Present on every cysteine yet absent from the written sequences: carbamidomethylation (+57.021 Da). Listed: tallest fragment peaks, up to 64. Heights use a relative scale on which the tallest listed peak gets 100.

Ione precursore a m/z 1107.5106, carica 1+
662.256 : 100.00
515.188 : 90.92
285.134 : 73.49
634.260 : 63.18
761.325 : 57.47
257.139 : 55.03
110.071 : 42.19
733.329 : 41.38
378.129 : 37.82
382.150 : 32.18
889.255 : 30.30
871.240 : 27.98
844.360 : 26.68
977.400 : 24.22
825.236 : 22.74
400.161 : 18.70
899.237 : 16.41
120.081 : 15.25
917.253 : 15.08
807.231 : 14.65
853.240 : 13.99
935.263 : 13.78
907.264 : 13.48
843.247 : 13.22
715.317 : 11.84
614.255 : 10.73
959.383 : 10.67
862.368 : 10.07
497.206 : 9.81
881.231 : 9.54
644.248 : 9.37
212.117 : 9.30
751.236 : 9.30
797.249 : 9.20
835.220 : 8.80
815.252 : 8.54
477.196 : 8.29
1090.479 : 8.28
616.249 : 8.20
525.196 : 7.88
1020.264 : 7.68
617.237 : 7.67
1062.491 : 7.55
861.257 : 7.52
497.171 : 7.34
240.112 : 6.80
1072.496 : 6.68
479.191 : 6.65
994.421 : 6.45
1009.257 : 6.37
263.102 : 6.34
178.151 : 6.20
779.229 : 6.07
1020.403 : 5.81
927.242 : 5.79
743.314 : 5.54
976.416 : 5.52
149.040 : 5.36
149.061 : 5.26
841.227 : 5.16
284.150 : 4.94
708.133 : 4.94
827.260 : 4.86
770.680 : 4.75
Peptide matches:
1. HFDDFVTNL | almost certain
Mods: none
Elemental formula: C51H70N12O16
Theoretical neutral mass: 1106.5033 Da
Mass error: +0.0 ppm
Backbone bonds with an ion: 7 of 8
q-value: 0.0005
Source protein: Sterol O-acyltransferase 1 (SOAT1, P35610)
Residues: 72-80
Species: Homo sapiens
Stretches of unproven order: H1-F2
Labelled peaks:
110.071: H immonium
120.081: F immonium
257.139: a2
263.102: internal-FD
285.134: b2
378.129: internal-FDD
400.161: b3
477.196: internal-DDFV
515.188: b4
525.196: internal-FDDF
634.260: a5
644.248: b5-H2O
662.256: b5
733.329: a6
743.314: b6-H2O
761.325: b6
844.360: b7-H2O
862.368: b7
959.383: b8-NH3
976.416: b8
1090.479: prec-NH3

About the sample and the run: Taxonomy: Homo sapiens. Conditions of this sample: strain: Jurkat; material: cells; health: T-cell acute lymphoblastic leukemia; treatment: lysis with Triton X-100; dose: 0.113% (w/v); detergent concentration: high relative to critical micelle concentration; extract: HLA class I immunoprecipitation (W6/32); fraction: pooled odd fractions. The samples were not digested with a protease. Spectra from Orbitrap Fusion Lumos.